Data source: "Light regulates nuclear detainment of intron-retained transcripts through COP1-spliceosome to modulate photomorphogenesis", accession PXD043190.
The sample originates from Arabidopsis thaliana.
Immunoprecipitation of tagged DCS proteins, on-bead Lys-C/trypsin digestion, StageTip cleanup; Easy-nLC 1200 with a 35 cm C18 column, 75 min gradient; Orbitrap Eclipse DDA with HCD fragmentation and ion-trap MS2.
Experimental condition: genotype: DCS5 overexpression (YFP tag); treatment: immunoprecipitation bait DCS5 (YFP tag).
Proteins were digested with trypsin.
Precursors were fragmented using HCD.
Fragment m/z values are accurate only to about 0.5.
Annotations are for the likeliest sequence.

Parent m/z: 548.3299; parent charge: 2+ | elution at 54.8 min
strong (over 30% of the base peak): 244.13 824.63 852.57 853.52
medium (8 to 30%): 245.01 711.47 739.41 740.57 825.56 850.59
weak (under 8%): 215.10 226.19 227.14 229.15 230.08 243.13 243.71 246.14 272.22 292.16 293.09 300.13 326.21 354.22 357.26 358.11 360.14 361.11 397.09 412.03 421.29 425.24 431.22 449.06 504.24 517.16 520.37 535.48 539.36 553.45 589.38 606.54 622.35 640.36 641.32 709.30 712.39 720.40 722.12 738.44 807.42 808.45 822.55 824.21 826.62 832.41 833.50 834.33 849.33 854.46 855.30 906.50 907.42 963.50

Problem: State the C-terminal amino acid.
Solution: Q (glutamine).

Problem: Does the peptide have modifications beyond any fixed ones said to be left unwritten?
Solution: No reportable modification.

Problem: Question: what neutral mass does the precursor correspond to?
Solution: 1094.645 Da; that is (m/z − 1.00728) times 2.

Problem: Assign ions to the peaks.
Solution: y3 (357.26), b5 (553.45), b6 (640.36), b7 (739.41), y7-NH3 (738.44), b6-H2O (622.35), a7 (711.47), y2 or b2 (244.13), y8 or b8 (852.57), b6 13C (641.32), b7 13C (740.57)

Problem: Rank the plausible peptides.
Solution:
1. RSPLVSVLPQ - 95%

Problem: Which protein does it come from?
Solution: Protein TIC 55, chloroplastic (TIC55, Q9SK50), residues 340 to 349; number of other genes with the same peptide: 1.

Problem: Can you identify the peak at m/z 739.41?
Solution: The signal at m/z 739.41 is annotated b7: the first 7 residues (RSPLVSV), charge 1+.

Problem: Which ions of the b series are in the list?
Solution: b5, b6 and b7.

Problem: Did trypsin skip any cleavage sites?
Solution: Yes, 1; the enzyme did not cut after R1.